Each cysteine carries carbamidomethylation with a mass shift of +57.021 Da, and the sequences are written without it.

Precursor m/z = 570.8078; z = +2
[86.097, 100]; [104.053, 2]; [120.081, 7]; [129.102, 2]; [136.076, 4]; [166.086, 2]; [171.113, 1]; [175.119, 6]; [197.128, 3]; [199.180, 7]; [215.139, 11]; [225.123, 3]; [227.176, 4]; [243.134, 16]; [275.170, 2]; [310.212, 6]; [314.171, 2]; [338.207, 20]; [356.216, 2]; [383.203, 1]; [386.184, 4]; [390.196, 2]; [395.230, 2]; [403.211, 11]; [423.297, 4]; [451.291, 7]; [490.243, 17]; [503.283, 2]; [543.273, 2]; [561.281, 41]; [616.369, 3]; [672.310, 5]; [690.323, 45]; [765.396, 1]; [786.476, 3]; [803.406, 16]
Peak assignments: 175.119 (y1), 403.211 (y3), 490.243 (y4), 561.281 (y5), 690.323 (y6), 803.406 (y7), 225.123 (b2), 338.207 (b3), 451.291 (b4), 386.184 (y3-NH3), 543.273 (y5-H2O), 672.310 (y6-H2O), 197.128 (a2), 310.212 (a3), 423.297 (a4), 199.180 (internal LI-CO), 215.139 (internal IE-CO), 227.176 (internal LI), 243.134 (internal IE), 314.171 (internal IEA), 356.216 (internal IIE), 86.097 (immonium L/I), 104.053 (immonium M)
Ranking:
1) [Gln->pyro-Glu]-QLIIEASPMR: 99%
Calculated mass: 1139.6009 Da | Error: +0.1 ppm | Share of listed intensity explained: 91% | Cleavages seen: 7 of 9 | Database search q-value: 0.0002 | Organism: Nematostella vectensis

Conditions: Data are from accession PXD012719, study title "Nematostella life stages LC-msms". Source organism: Nematostella vectensis. The enzyme used for digestion was trypsin. Data acquired on Q Exactive. The peak lists were processed by MaxQuant, which moves fragments of known charge to their 1+ m/z.